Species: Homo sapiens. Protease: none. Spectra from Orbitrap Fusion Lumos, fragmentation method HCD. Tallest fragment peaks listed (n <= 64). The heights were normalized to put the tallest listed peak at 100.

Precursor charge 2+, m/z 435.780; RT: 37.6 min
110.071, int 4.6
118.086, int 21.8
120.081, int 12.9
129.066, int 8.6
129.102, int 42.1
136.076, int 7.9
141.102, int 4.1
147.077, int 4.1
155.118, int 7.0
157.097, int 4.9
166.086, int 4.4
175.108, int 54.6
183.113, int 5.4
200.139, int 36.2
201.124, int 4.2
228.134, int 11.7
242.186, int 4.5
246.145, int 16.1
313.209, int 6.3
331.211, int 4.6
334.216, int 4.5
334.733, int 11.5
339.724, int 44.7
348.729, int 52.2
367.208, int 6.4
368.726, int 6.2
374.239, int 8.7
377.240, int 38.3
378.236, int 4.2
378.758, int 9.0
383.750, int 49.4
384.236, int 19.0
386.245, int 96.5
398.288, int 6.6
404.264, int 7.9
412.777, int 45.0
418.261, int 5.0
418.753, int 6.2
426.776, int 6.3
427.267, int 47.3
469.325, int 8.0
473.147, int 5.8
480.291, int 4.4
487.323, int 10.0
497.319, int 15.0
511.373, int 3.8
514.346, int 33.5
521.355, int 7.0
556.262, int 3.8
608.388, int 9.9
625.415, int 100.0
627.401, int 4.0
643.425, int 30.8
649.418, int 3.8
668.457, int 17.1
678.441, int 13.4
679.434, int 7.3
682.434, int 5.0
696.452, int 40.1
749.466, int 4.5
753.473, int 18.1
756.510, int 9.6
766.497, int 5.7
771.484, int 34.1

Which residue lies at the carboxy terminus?
The residue is valine (V).

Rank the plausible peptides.
NLRLKAGV, 99%

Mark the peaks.
118.086: y1
129.066: internal AG
157.097: y2-18
175.108: y2
200.139: a2
228.134: b2
242.186: internal LK
246.145: y3
313.209: b5^2
339.724: b6-18^2
348.729: b6^2
367.208: b3-17
368.726: b7-17^2
374.239: y4
377.240: b7^2
378.758: y7^2
384.236: b3
398.288: internal RLK
426.776: p-18^2
427.267: p-17^2
469.325: a4
480.291: b4-17
487.323: y5
497.319: b4
511.373: internal LRLK
608.388: b5-17
625.415: b5
643.425: y6
668.457: a6
678.441: b6-18
696.452: b6
753.473: b7
756.510: y7

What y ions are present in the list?
y1, y2, y3, y4, y5, y6 and y7.